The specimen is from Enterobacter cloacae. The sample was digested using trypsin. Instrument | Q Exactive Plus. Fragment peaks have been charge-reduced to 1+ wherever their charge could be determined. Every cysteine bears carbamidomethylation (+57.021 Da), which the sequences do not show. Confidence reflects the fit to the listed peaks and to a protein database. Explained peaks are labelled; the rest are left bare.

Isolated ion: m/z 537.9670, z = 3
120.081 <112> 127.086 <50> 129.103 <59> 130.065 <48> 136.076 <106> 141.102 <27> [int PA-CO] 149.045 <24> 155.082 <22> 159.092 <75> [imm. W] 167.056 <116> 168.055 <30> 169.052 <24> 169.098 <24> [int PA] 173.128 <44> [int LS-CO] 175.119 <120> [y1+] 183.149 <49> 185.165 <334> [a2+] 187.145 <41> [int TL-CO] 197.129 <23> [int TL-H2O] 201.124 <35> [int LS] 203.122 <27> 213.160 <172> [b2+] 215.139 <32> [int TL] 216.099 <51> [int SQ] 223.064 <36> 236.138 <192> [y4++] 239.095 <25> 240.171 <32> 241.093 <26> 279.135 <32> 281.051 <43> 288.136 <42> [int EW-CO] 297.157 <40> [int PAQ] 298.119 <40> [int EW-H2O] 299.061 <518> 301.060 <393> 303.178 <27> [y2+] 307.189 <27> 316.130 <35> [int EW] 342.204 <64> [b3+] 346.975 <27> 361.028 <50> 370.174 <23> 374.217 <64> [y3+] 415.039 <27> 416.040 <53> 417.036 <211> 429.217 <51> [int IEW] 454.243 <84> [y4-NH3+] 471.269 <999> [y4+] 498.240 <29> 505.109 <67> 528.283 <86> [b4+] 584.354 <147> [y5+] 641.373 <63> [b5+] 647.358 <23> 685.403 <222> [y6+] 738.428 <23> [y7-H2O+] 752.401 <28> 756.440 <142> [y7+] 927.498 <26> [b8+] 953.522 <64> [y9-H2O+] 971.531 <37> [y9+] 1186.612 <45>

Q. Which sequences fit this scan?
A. VIEWLSQATLPAQR (confidence 99%)